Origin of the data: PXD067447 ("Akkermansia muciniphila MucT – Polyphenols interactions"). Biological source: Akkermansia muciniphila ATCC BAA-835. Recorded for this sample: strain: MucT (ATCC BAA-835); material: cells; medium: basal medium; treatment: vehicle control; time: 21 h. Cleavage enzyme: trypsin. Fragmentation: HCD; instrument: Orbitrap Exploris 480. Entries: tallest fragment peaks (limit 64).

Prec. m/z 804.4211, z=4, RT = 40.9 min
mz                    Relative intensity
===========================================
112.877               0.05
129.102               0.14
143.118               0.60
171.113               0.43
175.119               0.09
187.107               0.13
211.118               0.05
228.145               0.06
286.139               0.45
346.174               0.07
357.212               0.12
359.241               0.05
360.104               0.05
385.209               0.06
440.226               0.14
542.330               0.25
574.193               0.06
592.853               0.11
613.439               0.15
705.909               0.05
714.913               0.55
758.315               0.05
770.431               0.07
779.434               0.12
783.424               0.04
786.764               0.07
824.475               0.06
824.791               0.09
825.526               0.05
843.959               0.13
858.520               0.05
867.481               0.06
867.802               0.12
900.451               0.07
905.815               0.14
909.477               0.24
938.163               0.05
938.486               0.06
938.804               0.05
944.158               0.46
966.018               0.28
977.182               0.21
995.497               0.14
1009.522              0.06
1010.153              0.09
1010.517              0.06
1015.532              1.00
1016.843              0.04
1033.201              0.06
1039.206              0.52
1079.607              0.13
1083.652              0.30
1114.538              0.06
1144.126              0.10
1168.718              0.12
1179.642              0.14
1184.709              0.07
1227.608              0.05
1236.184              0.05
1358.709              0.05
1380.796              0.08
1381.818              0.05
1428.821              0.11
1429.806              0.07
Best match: VADVDDELAEKVLMEEPFTPKELKEAIR
Assignment confidence: very strong
Other contenders: none
Modified residues: none | Monoisotopic mass: 3213.6479 Da | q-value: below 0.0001 | From protein: Elongation factor G (fusA, B2UMU2) | Location: 241-268 | Taxon: Akkermansia muciniphila | Order not fixed by the main ion series: K11-V12, P17-F18, P20-E25, A26-I27
Marked peaks:
y1: 175.119
y3: 359.241
y9: 1083.652
y9²⁺: 542.330
y10: 1184.709
y10²⁺: 592.853
y12: 1428.821
y12²⁺: 714.913
y13²⁺: 779.434
y14²⁺: 843.959
y15²⁺: 909.477
y16²⁺: 966.018
y18²⁺: 1079.607
y19²⁺: 1144.126
y20²⁺: 1179.642
y20³⁺: 786.764
y21²⁺: 1236.184
y22³⁺: 867.481
y23³⁺: 905.815
y24³⁺: 944.158
y25³⁺: 977.182
y26³⁺: 1015.532
y27³⁺: 1039.206
b2: 171.113
b3: 286.139
b4: 385.209
y12-H2O²⁺: 705.909
y13-H2O²⁺: 770.431
a2: 143.118
a4: 357.212
internal PFT: 346.174
internal DDE: 360.104
Probably co-isolated: ARPDMIVPDLLVLR (2+, m/z 804.47): b2 228.145, b4 440.226, y5 613.439, b7 783.424, y7 825.526, b9 995.497, y10 1168.718, y12 1380.796